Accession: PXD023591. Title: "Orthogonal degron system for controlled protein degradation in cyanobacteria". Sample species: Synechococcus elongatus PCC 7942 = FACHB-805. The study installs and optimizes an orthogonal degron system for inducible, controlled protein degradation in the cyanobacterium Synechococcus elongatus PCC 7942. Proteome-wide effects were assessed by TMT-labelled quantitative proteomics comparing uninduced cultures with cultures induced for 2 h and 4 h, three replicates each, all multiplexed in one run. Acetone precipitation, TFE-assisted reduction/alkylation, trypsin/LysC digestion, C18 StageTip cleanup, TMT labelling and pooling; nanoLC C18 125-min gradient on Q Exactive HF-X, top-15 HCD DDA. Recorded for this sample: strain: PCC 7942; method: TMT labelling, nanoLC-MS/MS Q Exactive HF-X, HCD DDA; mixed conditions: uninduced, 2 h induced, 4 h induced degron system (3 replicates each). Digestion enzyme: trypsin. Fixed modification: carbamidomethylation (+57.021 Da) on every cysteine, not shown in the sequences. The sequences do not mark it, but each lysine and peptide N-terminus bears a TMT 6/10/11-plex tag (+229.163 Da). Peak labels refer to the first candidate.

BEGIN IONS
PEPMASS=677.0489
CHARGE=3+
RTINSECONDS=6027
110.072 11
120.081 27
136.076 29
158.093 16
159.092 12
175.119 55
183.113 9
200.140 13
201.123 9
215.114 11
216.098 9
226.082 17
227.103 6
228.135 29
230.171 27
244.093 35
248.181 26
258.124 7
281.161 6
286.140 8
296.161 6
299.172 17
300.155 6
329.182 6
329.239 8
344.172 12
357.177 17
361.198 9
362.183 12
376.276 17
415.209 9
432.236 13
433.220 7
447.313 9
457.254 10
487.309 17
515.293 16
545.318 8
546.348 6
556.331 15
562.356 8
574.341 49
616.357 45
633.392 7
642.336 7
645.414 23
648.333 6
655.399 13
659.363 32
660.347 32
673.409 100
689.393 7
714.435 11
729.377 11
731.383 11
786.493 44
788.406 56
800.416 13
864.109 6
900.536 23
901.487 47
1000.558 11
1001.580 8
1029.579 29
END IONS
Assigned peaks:
y1-NH3+ 158.093
imm. W 159.092
y1+ 175.119
internal IN-CO 200.140
internal NE-CO 216.098
internal NE-H2O 226.082
internal IN 228.135
tag ion 230.171
internal NE 244.093
internal AW 258.124
internal LGD 286.140
internal DAI 300.155
b1+ 329.239
y2-NH3+ 344.172
internal INE 357.177
y2+ 361.198
y3-NH3+ 415.209
y3+ 432.236
b3+ 487.309
y4+ 545.318
a4+ 546.348
b4-H2O+ 556.331
b4+ 574.341
y5+ 616.357
a5+ 645.414
b5-H2O+ 655.399
b5+ 673.409
y6+ 731.383
b6+ 786.493
y7+ 788.406
b7+ 900.536
y8+ 901.487
y9+ 1000.558
a8+ 1001.580
b8+ 1029.579
Assignment: VGTSVINEVLGDAIAWR (almost certain)
PTMs: only the fixed ones
Chemical formula: C88[13C]4H150N23[15N]O27
Monoisotopic mass: 2028.1207 Da
Precursor mass error: +2.1 ppm
Explained intensity: 68%
Bonds covered: 15 of 16
Measured neutral mass: 2028.125 Da
Stretches of unproven order: G2-T3